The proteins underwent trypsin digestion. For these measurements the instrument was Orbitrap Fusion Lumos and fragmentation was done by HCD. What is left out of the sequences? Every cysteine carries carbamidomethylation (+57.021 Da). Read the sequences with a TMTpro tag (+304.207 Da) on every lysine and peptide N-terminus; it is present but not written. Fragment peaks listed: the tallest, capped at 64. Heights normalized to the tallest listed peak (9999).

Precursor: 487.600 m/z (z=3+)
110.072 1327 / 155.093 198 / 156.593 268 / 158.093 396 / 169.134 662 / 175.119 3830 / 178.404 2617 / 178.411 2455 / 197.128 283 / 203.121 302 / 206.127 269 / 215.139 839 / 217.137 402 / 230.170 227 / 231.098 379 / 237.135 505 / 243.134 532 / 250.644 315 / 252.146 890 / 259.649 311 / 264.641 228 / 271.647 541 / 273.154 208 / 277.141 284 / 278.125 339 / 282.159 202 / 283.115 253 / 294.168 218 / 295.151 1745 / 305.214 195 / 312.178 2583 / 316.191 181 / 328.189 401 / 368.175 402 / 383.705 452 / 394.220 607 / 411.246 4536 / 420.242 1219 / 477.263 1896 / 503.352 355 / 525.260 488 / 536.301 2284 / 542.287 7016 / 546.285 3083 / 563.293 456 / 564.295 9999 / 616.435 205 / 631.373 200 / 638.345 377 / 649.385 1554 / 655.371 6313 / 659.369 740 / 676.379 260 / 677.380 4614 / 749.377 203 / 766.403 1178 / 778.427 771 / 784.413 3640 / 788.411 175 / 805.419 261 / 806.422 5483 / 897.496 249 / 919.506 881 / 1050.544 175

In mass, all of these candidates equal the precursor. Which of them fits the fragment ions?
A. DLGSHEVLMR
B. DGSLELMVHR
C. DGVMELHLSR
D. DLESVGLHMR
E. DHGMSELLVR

The answer is B, DGSLELMVHR. The counts of b and y ions that match are 4 for A, 18 for B, 3 for C, 2 for D and 2 for E.

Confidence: 0.99
Assigned peaks: 110.072 -> immonium H, 156.593 -> y2++, 158.093 -> y1-NH3, 175.119 -> y1, 206.127 -> y3++, 215.139 -> internal LE-CO, 237.135 -> internal VH, 243.134 -> internal LE, 271.647 -> y4++, 294.168 -> y2-H2O, 295.151 -> y2-NH3, 305.214 -> whole tag, 312.178 -> y2, 328.189 -> y5++, 368.175 -> internal MVH, 383.705 -> y6-H2O++, 394.220 -> y3-NH3, 411.246 -> y3, 420.242 -> b1, 477.263 -> b2, 525.260 -> y4-NH3, 536.301 -> a3, 542.287 -> y4, 546.285 -> b3-H2O, 564.295 -> b3, 638.345 -> y5-NH3, 649.385 -> a4, 655.371 -> y5, 659.369 -> b4-H2O, 677.380 -> b4, 766.403 -> y6-H2O, 778.427 -> a5, 784.413 -> y6, 788.411 -> b5-H2O, 806.422 -> b5, 897.496 -> y7, 919.506 -> b6, 1050.544 -> b7